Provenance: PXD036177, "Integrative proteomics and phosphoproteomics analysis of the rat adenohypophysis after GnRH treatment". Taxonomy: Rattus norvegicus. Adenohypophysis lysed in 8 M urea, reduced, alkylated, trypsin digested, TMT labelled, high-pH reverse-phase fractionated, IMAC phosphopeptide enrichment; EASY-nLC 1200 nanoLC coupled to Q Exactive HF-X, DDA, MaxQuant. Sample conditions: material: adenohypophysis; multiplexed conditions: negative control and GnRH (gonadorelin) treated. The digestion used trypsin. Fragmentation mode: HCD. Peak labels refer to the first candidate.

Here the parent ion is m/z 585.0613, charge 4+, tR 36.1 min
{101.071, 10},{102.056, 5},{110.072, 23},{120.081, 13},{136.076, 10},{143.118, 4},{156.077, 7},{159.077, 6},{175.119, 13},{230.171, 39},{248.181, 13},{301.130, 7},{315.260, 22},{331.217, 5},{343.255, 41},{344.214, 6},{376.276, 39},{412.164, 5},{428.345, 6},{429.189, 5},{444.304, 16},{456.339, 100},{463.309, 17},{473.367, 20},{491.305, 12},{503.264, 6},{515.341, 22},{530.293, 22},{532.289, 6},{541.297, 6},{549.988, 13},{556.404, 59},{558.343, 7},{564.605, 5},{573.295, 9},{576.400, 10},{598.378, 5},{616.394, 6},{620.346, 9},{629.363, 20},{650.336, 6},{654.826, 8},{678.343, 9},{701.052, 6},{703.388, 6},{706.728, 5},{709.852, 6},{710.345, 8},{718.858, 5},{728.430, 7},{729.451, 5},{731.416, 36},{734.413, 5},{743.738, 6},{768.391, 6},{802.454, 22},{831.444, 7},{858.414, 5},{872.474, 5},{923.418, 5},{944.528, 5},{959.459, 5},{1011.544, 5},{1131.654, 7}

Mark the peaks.
ion	m/z
Imm-Q	101.071
Imm-E	102.056
Imm-H	110.072
Imm-Y	136.076
whole tag	230.171
b1	331.217
y1	376.276
int. QYH	429.189
b2	444.304
y2	491.305
b3	515.341
y7-64^2+	541.297
y7^2+	573.295
b4-18	598.378
b4	616.394
y3	620.346
y8^2+	654.826
y4-64	703.388
y9-18^2+	709.852
y9-17^2+	710.345
y9^2+	718.858
b5	731.416
y10^2+	768.391
b6	802.454
y5-64	831.444
y6-64	944.528

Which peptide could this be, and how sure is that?
- [TMT6plex]-TLATDAVQYHLQM[Oxidation]EDK[TMT6plex] (prob. 99%)

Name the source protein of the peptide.
Fibronectin type III domain containing 3a (Fndc3a, A0A8I6AXU9), residues 998 to 1013.

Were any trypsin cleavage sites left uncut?
No missed sites.

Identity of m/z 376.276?
m/z 376.276: y1, the last residue (K), charge 1+.

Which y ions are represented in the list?
y1, y2, y3, y7, y8, y9 and y10.